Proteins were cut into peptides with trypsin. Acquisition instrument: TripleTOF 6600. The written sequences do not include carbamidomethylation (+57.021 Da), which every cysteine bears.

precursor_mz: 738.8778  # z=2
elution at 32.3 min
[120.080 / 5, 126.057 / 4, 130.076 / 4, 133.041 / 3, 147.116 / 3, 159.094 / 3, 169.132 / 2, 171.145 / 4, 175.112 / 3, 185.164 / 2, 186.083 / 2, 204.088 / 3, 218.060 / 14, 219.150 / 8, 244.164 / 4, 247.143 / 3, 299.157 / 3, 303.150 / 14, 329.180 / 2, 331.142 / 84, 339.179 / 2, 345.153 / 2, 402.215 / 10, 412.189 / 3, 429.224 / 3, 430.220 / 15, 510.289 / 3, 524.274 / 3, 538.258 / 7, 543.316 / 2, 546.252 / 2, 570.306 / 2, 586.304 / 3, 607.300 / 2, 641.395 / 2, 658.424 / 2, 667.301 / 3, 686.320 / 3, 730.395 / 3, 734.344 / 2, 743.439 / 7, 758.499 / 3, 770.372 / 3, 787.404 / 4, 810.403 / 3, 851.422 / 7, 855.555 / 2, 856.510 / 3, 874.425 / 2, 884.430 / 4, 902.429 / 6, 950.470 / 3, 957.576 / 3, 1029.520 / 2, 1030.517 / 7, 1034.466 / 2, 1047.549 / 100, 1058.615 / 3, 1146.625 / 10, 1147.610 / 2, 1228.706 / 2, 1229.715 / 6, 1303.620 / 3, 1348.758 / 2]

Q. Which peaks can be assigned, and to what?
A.
147.116,y1 +K
538.258,y4 +NYN
667.301,y5 +E
851.422,y7 +LA
1047.549,y9 +PV
524.274,y9 2+
1146.625,y10 +V
218.060,b2 +CG
331.142,b3 +L
430.220,b4 +V
1029.520,y9-H2O
1030.517,y9-NH3
133.041,a1
303.150,a3
402.215,a4
510.289,internal PVLAE

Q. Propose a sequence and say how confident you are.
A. CGLVPVLAENYNK (very strong)